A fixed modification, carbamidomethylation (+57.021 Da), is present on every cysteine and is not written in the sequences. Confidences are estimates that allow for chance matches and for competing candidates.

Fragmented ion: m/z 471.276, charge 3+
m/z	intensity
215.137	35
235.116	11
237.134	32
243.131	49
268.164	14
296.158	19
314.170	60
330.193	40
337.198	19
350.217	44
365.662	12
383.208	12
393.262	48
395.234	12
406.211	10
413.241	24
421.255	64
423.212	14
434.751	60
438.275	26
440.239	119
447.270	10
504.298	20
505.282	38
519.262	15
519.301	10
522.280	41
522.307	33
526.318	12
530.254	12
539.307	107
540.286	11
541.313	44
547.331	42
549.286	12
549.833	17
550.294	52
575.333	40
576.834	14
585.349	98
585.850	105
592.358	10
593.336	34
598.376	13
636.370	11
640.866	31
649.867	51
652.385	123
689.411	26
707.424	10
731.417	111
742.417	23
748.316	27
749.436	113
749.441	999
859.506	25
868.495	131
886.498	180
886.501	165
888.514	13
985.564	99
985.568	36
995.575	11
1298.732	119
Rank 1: LEAIVHPLVGAHR - 0.99
PTMs: none
Elemental formula: C64H106N20O16
Calculated mass: 1410.8096 Da
Measured neutral mass: 1410.806 Da
Peak annotations:
383.208: y3
440.239: y4
539.307: y5
652.385: y6
749.441: y7
886.501: y8
985.568: y9
549.833: y10 2+
585.349: y11 2+
1298.732: y12
649.867: y12 2+
243.131: b2
314.170: b3
526.318: b5
423.212: y4-NH3
522.280: y5-NH3
541.313: y10-NH3 2+
576.834: y11-NH3 2+
640.866: y12-H2O 2+
296.158: b3-H2O
742.417: b7-H2O
215.137: a2
237.134: int(VH)
350.217: int(IVH)
413.241: int(EAIV)
421.255: int(AIVH)
447.270: int(IVHP)
575.333: int(PLVGAH)
585.850: y11 2+ isotope

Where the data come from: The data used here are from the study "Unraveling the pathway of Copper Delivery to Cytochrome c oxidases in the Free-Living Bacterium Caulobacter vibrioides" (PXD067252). Organism: Caulobacter vibrioides NA1000. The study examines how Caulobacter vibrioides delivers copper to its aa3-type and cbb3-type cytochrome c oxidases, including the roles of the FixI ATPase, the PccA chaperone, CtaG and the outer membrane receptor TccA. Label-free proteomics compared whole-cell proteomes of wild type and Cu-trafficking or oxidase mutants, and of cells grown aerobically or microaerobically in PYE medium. Experimental condition: strain: NA1000; material: whole cells. The peptides result from digestion with trypsin. The spectra were recorded on timsTOF Pro.